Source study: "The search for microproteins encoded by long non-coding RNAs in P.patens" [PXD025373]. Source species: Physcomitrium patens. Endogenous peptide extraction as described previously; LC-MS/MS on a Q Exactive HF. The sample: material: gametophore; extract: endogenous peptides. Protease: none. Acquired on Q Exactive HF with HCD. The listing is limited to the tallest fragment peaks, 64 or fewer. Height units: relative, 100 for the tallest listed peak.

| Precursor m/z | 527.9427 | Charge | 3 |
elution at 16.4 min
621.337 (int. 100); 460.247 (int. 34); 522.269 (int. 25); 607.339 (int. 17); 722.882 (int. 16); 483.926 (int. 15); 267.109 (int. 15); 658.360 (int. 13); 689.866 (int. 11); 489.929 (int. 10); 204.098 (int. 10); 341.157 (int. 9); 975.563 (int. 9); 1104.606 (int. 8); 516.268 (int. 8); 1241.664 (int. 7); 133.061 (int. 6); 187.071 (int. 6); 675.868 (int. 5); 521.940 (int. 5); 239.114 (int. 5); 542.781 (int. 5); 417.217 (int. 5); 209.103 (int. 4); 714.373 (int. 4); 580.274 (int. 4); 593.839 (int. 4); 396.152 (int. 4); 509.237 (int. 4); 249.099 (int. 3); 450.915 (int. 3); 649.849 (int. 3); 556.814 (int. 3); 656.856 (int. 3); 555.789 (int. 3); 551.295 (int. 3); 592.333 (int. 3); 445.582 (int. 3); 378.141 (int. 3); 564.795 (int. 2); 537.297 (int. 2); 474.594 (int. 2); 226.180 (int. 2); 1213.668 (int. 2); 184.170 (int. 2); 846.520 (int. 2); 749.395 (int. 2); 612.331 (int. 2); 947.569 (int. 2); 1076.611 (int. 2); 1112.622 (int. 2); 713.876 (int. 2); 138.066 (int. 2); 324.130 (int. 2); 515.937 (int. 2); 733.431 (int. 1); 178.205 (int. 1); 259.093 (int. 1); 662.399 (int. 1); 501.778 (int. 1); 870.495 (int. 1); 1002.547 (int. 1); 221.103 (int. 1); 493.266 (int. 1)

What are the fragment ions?
133.061,y(1)
204.098,y(2)
341.157,y(3)
551.295,y(5)
749.395,y(7)
1002.547,y(9)
501.778,y(9)^2+
537.297,y(10)^2+
593.839,y(11)^2+
658.360,y(12)^2+
722.882,y(13)^2+
267.109,b(2)
396.152,b(3)
509.237,b(4)
580.274,b(5)
417.217,b(7)^2+
516.268,b(9)^2+
564.795,b(10)^2+
1241.664,b(11)
621.337,b(11)^2+
689.866,b(12)^2+
187.071,y(2)-NH3
324.130,y(3)-NH3
493.266,y(9)-NH3^2+
649.849,y(12)-NH3^2+
713.876,y(13)-H2O^2+
714.373,y(13)-NH3^2+
249.099,b(2)-H2O
378.141,b(3)-H2O
555.789,b(10)-H2O^2+
612.331,b(11)-H2O^2+
239.114,a(2)
1213.668,a(11)
521.940,prec-H2O^3+
522.269,prec-NH3^3+
209.103,int(HA)
259.093,int(EE)
662.399,int(PRPTPI)

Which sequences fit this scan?
HEEIAPRPTPIHAN (almost certain, 99%)